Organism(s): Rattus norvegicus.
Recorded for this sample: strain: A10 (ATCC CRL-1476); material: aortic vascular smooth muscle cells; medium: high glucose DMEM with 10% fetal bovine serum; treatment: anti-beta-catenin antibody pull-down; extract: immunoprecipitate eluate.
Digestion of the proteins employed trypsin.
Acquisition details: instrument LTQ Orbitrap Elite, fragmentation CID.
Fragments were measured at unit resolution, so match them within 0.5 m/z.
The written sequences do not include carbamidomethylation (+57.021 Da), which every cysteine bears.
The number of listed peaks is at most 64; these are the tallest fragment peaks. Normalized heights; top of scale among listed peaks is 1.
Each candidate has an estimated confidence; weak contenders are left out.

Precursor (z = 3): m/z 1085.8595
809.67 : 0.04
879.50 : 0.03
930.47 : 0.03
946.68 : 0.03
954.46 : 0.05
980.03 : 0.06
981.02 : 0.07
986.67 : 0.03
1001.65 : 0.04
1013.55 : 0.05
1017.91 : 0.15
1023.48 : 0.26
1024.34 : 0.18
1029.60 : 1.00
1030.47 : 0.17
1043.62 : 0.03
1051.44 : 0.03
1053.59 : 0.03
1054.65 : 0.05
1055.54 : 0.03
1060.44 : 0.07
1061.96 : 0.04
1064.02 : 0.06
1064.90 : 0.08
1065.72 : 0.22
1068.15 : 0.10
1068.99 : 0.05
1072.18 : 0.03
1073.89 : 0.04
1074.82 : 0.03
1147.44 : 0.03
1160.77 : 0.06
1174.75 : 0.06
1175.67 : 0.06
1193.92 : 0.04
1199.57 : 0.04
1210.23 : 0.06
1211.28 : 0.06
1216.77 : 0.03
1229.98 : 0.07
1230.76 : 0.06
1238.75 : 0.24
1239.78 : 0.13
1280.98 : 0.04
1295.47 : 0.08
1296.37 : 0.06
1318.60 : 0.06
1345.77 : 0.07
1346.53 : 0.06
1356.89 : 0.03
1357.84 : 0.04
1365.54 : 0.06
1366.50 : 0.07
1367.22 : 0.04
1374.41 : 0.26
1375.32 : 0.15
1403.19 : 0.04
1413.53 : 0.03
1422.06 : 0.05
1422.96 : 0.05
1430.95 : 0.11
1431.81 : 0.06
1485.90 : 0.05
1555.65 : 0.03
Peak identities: y21^2+ = 1210.23, b13 = 1216.77, y22^2+ = 1238.75, y23^2+ = 1295.47, y24^2+ = 1345.77, y25^2+ = 1374.41, y26^2+ = 1430.95
Suggested sequence: GLPQLGTLGAGNHYAEIQVVDEIFNEYAAK + a calcium ion in place of two protons (+37.947 Da) (site open)
P(correct): 40%
Other contenders: another sequence or form (prob. 60%)
Precursor neutral mass: 3254.557 Da